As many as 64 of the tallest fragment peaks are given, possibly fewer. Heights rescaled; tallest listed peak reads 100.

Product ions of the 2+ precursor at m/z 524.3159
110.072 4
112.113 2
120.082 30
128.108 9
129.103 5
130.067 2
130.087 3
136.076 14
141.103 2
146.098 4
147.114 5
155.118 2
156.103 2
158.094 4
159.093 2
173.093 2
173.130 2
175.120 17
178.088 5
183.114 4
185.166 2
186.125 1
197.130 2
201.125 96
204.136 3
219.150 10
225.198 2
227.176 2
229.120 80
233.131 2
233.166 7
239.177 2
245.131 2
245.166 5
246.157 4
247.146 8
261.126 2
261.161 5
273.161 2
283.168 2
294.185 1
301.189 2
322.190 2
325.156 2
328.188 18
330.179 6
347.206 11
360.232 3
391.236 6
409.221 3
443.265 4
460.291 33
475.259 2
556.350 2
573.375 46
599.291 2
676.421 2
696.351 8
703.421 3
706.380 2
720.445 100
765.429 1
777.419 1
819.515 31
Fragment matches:
* 175.120 = y1+
* 246.157 = y2+
* 347.206 = y3+
* 460.291 = y4+
* 573.375 = y5+
* 720.445 = y6+
* 819.515 = y7+
* 229.120 = b2+
* 328.188 = b3+
* 475.259 = b4+
* 158.094 = y1-NH3+
* 330.179 = y3-NH3+
* 443.265 = y4-NH3+
* 556.350 = y5-NH3+
* 703.421 = y6-NH3+
* 201.125 = a2+
* 173.093 = internal TA
* 219.150 = internal VF-CO
* 227.176 = internal IL
* 233.166 = internal FI-CO
* 247.146 = internal VF
* 261.161 = internal FI
* 360.232 = internal LVF
* 120.082 = imm F
Interpretation: DLVFILTAR (0.99)
Calculated monoisotopic mass: 1046.6124 Da; Error: +4.6 ppm; Matched intensity: 81%; From protein: DNA damage-binding protein 1 (A0A8R2AJ91); Order not fixed by the main ion series: D1-L2

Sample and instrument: The sample was obtained from Bombyx mori. Recorded for this sample: material: whole animal; time: egg, freshly laid (white); stage: egg. Proteins were proteolysed with trypsin. The instrument was Orbitrap Exploris 480, and the fragmentation method was HCD.